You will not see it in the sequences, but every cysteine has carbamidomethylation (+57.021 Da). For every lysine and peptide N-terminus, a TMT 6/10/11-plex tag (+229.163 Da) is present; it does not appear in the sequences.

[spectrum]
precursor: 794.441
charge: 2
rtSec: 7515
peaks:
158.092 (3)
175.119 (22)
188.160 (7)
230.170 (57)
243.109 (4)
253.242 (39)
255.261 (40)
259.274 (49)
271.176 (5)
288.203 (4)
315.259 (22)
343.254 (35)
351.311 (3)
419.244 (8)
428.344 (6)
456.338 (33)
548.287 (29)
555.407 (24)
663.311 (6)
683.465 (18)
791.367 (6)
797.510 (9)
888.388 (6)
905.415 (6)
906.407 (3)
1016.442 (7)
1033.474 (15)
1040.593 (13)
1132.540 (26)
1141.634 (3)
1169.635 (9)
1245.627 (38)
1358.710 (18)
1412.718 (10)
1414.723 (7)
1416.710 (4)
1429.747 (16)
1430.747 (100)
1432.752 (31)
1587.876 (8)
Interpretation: LLVQNQDEMLR
Match probability: 0.99
Modified residues: only the fixed ones | Intensity explained: 56% | Backbone bonds with an ion: 10 of 10 | Protein: ADP/ATP translocase (MGAL_10B012675, A0A8B6GV47) | Organism: Mytilus galloprovincialis | Residues the ladder does not order: none
Fragment assignments: y(1) +R = 175.119 | y(2) +L = 288.203 | y(3) +M = 419.244 | y(4) +E = 548.287 | y(5) +D = 663.311 | y(6) +Q = 791.367 | y(7) +N = 905.415 | y(8) +Q = 1033.474 | y(9) +V = 1132.540 | y(10) +L = 1245.627 | b(1) +L = 343.254 | b(2) +L = 456.338 | b(3) +V = 555.407 | b(4) +Q = 683.465 | b(5) +N = 797.510 | b(7) +QD = 1040.593 | b(8) +E = 1169.635 | y(1)-NH3 = 158.092 | y(2)-NH3 = 271.176 | y(7)-NH3 = 888.388 | y(8)-NH3 = 1016.442 | a(1) = 315.259 | a(2) = 428.344 | a(8) = 1141.634 | p = 1587.876 | int(QN) = 243.109 | whole tag = 230.170

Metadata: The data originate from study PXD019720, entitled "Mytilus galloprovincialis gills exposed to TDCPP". The analysed material came from Mytilus galloprovincialis. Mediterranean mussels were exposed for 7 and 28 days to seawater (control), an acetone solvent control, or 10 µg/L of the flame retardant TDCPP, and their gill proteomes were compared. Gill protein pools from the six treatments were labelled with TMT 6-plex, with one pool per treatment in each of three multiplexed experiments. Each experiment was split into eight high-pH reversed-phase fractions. Recorded for this sample: run type: fraction series; material: gills; mixed conditions: control, solvent control (acetone) and TDCPP 10 µg/L at 7 and 28 days; extract: high pH reversed-phase peptide fraction; fraction: fraction 5. The digesting enzyme was trypsin. Instrument for these spectra: LTQ Orbitrap Elite.